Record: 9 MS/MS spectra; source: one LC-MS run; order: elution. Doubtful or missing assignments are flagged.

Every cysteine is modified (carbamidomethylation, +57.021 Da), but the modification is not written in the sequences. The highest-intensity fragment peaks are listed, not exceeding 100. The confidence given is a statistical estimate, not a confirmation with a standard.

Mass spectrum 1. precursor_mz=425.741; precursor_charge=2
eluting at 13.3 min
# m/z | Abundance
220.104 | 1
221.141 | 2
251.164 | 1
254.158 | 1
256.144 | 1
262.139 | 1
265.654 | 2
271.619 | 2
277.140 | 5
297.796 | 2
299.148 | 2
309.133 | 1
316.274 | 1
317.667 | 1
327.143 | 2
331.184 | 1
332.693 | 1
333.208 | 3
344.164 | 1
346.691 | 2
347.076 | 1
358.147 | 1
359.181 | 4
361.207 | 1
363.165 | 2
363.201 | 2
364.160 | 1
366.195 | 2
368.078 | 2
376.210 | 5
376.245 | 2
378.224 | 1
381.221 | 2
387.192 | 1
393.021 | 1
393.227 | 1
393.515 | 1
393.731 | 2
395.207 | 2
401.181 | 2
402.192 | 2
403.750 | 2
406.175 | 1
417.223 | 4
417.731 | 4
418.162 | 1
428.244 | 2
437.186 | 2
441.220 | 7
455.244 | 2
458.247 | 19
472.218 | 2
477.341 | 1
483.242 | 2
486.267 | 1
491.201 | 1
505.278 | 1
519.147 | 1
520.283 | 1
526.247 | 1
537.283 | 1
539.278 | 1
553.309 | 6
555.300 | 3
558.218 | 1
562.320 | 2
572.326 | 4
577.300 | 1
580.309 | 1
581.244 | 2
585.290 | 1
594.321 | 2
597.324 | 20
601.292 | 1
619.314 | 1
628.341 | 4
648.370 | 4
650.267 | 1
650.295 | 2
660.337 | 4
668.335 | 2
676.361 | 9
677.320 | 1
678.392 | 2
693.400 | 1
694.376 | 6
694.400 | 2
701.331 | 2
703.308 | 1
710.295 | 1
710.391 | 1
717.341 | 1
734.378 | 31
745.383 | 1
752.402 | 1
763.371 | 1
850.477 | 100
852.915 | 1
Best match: unknown

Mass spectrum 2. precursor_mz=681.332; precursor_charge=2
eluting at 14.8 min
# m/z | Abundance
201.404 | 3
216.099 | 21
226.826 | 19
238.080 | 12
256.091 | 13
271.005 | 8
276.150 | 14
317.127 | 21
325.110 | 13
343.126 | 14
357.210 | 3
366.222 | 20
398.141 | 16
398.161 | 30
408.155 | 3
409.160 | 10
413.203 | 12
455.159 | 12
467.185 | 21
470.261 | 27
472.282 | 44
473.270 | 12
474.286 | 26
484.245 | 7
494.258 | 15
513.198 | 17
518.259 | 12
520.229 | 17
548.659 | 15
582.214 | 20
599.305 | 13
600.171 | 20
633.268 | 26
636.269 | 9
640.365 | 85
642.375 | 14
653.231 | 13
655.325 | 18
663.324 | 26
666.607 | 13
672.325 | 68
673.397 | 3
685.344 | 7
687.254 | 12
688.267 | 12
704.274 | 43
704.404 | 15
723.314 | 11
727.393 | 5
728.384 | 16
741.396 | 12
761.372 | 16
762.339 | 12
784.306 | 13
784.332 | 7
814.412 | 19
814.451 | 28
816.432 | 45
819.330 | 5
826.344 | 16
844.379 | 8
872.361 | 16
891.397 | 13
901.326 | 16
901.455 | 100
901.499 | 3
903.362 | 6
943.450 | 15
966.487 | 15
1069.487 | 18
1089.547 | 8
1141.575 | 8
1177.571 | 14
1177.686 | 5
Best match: unknown

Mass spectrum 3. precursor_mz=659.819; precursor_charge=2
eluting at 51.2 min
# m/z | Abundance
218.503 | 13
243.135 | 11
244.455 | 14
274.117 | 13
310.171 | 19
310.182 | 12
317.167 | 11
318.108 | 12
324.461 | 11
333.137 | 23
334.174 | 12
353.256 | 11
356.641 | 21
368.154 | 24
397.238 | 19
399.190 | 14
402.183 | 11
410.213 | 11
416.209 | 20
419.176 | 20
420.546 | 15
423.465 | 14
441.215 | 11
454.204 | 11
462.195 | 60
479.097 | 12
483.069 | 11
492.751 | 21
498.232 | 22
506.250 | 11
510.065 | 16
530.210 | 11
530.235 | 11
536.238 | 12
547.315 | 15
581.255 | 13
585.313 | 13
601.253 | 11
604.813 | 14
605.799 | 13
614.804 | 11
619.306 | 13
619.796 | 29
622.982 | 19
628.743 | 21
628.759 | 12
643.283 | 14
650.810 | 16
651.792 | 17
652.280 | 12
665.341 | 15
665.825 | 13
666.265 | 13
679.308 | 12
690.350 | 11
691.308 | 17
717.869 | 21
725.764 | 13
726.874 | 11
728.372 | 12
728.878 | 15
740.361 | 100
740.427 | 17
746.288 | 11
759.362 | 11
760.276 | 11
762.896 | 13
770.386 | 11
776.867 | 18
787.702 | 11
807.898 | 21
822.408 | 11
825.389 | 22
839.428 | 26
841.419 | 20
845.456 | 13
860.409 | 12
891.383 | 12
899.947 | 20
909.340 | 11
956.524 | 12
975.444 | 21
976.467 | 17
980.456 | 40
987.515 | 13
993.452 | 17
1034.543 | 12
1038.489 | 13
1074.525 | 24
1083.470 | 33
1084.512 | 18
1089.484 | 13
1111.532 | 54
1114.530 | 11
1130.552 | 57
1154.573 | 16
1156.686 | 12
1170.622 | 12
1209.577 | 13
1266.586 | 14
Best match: STGSFVGELMYK (confidence 99%)
PTMs: none
Fragment annotation: 310.17 y2, 441.22 y3, 740.36 y6, 839.43 y7, 1130.55 y10, 333.14 b4, 822.41 y7-NH3, 462.20 b5-H2O, 860.41 b9-H2O, 650.81 precursor-H2O++, 334.17 int(SFV)

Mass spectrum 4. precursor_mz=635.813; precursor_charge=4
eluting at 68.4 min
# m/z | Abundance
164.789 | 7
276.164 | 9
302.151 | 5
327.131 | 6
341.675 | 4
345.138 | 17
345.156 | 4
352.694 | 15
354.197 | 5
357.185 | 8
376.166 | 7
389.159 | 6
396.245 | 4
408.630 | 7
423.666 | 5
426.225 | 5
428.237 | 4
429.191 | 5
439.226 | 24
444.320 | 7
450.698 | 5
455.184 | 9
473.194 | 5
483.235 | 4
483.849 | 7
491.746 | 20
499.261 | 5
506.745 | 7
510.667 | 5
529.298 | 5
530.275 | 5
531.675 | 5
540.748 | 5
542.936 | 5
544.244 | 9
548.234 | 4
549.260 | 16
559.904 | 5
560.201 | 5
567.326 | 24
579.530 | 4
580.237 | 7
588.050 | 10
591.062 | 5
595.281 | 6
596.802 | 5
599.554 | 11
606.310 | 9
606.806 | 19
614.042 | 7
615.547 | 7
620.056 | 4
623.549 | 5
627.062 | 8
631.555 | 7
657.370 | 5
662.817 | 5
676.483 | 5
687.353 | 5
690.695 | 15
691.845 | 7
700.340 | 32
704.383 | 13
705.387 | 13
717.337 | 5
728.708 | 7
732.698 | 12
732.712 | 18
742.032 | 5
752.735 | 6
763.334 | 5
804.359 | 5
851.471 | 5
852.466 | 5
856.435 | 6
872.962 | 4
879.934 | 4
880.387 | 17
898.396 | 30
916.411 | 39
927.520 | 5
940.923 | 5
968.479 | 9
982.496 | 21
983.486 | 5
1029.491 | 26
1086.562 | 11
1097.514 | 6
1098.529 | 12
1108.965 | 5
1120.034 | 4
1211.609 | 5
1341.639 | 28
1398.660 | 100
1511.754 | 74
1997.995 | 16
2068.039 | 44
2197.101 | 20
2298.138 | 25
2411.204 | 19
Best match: [+42.0106]-SNTQAERSIIGMIDMFHKYTR (confidence 99%)
PTMs: acetylation on the N-terminus
Fragment annotation: 276.16 y2, 439.23 y3, 567.33 y4, 704.38 y5, 352.69 y5++, 426.23 y6++, 982.50 y7, 491.75 y7++, 1097.51 y8, 549.26 y8++, 1341.64 y10, 1398.66 y11, 1511.75 y12, 856.44 y14++, 2068.04 y17, 732.71 y18+++, 2411.20 y20, 345.14 b3, 473.19 b4, 544.24 b5, 916.41 b8, 1029.49 b9, 687.35 y5-NH3, 483.24 y7-NH3++, 540.75 y8-NH3++, 596.80 y9-H2O++, 662.82 y10-NH3++, 327.13 b3-H2O, 455.18 b4-H2O, 898.40 b8-H2O, 506.75 b9-NH3++, 631.56 precursor-NH3++++, 302.15 int(IGM), 357.19 int(AER)

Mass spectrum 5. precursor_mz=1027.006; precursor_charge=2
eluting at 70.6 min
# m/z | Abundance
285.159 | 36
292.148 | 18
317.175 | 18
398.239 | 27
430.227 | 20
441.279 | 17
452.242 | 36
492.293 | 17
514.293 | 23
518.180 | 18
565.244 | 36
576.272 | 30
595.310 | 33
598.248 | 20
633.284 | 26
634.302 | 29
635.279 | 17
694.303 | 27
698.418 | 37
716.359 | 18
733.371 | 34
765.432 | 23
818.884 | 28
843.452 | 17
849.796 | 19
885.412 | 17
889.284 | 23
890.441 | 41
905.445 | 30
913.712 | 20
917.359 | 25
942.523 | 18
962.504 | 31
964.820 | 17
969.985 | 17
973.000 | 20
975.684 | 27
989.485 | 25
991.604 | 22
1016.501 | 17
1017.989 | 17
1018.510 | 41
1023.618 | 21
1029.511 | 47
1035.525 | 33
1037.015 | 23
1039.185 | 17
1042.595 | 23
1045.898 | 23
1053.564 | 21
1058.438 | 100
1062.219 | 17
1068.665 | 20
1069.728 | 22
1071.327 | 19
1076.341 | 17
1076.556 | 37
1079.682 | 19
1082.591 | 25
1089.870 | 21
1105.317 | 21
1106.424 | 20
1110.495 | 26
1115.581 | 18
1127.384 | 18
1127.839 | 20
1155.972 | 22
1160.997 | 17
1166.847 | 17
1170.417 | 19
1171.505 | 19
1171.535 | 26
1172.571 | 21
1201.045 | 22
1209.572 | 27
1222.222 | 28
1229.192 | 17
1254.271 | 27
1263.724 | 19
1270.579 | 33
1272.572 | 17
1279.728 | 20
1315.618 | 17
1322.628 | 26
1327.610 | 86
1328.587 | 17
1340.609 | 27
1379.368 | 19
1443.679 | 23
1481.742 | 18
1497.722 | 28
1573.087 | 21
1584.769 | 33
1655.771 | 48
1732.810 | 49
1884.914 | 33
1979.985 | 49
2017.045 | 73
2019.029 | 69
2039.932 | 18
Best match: NGLLASGIGVISFMQSDMGR (confidence 99%)
PTMs: none
Fragment annotation: 565.24 y5, 1058.44 y9, 1171.54 y10, 1270.58 y11, 1327.61 y12, 1497.72 y14, 1584.77 y15, 1655.77 y16, 969.99 y19++, 285.16 b3, 398.24 b4, 452.24 b5-NH3, 595.31 b7-H2O, 765.43 b9-H2O, 1017.99 precursor-H2O++, 1018.51 precursor-NH3++

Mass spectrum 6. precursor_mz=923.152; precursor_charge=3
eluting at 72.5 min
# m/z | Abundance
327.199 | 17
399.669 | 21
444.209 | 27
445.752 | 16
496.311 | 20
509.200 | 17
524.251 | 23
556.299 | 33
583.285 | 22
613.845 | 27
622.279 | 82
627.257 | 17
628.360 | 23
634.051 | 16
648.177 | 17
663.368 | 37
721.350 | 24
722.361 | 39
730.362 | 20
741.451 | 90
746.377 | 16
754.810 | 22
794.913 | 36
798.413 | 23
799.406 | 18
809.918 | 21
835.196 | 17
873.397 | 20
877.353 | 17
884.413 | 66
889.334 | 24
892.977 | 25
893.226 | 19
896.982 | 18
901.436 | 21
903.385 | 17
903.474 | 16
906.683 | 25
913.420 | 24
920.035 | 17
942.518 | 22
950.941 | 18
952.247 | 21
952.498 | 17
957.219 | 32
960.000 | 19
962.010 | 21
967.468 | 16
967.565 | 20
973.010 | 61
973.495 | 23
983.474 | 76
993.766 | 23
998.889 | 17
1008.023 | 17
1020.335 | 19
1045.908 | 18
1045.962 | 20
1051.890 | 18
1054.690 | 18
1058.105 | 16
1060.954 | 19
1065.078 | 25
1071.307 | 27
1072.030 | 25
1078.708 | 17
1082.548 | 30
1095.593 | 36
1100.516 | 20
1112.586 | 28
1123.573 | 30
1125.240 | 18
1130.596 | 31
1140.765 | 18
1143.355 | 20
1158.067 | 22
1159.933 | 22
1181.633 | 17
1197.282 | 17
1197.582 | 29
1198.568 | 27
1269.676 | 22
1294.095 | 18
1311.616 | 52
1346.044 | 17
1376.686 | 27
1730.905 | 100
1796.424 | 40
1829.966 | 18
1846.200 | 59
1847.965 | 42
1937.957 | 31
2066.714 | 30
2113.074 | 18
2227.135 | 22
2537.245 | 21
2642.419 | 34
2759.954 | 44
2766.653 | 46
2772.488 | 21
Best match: VILSTNIAETSITINDVVYVIDSCK (confidence 90%)
PTMs: only the fixed ones
Fragment annotation: 509.20 y4, 622.28 y5, 721.35 y6, 884.41 y7, 983.47 y8, 1082.55 y9, 1197.58 y10, 1311.62 y11, 628.36 b6, 741.45 b7, 1937.96 y17-H2O, 2537.25 y23-H2O, 496.31 b5-H2O, 1112.59 b11-NH3, 444.21 int(TIND)

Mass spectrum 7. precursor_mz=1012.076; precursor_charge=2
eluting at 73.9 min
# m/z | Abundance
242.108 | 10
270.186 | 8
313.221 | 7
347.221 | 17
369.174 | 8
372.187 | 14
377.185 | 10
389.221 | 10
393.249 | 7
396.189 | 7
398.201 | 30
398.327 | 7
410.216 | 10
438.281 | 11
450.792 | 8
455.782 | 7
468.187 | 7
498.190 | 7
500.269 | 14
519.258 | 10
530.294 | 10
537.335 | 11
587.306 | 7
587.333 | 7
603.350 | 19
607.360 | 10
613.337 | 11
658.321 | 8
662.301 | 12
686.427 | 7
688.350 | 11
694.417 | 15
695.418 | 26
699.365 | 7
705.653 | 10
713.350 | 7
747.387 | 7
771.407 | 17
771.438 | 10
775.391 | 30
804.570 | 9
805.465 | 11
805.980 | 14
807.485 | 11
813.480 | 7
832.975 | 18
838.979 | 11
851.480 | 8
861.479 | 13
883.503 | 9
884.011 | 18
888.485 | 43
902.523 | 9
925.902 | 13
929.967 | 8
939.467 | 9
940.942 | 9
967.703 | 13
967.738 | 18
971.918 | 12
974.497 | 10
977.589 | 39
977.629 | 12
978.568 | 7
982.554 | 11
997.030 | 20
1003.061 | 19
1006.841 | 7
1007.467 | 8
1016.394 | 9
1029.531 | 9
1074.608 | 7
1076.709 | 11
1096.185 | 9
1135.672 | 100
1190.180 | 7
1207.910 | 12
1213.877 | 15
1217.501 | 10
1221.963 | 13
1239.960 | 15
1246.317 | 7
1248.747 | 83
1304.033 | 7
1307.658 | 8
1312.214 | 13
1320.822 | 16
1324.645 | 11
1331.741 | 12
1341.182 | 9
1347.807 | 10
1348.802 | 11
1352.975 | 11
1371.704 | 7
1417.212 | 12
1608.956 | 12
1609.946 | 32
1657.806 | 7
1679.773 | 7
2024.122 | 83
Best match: TGVTGPYVLGTGLILYALSK (confidence 90%)
PTMs: none
Fragment annotation: 347.22 y3, 694.42 y6, 807.49 y7, 977.59 y9, 1135.67 y11, 1248.75 y12, 1347.81 y13, 832.98 y16++, 883.50 y17++, 775.39 b8, 888.49 b9, 398.20 b5-H2O, 658.32 b7-H2O, 1003.06 precursor-H2O++, 530.29 int(PYVLG), 884.01 y17++ iso1, 1348.80 y13 iso1

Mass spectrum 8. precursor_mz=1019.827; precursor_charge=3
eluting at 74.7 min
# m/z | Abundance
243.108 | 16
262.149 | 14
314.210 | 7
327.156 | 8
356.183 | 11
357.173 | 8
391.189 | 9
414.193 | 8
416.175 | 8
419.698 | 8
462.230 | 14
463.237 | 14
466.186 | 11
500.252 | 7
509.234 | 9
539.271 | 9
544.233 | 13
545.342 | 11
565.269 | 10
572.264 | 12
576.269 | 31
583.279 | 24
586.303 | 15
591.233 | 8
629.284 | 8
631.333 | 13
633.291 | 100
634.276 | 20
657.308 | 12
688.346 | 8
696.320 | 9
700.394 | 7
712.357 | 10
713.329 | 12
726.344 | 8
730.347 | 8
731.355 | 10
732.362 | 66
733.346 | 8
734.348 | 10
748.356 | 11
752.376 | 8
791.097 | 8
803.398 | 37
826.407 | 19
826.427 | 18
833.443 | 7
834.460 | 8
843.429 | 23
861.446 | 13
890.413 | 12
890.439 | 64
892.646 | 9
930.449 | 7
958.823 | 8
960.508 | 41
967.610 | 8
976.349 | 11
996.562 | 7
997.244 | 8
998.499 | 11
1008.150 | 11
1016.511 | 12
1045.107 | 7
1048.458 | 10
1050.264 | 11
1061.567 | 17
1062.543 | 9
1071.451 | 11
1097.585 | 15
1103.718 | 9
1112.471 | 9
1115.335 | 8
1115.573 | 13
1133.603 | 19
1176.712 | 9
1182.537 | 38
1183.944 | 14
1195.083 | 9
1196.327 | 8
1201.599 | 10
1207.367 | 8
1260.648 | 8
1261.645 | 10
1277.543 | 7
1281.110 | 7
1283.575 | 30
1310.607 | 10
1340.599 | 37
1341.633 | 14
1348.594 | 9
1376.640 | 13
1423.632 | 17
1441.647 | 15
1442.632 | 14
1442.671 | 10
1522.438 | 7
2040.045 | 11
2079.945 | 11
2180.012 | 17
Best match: no peptide assigned

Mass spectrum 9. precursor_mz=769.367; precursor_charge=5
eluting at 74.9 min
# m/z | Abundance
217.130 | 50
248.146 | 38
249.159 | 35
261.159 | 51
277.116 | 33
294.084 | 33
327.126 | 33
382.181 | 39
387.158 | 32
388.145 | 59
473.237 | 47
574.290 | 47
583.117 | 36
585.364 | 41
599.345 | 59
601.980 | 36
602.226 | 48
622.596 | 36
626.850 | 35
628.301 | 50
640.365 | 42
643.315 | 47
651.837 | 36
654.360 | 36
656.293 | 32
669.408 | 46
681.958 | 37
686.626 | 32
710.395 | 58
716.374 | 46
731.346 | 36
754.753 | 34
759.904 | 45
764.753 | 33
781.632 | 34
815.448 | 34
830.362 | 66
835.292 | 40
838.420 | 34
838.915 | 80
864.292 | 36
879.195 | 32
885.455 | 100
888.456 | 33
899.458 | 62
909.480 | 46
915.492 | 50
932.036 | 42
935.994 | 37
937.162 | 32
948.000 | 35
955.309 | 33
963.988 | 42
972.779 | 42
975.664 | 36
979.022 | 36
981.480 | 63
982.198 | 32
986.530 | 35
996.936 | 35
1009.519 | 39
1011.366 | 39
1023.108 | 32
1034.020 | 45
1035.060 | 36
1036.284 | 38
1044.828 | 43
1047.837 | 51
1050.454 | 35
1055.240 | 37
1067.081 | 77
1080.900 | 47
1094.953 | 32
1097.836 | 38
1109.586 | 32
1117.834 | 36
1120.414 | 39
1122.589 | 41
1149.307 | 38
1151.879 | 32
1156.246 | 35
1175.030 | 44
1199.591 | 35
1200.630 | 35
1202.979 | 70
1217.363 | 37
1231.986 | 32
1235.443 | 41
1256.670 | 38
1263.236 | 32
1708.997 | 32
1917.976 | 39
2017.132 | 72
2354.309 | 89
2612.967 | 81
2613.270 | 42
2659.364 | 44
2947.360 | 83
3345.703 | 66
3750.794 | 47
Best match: not identified

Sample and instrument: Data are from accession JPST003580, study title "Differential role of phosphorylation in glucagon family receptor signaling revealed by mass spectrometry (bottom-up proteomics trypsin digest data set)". The sample was prepared from Homo sapiens. Sample conditions: strain: FreeStyle 293-F; material: cells; treatment: vehicle (DMSO); time: 10 min. The proteins were cleaved with trypsin.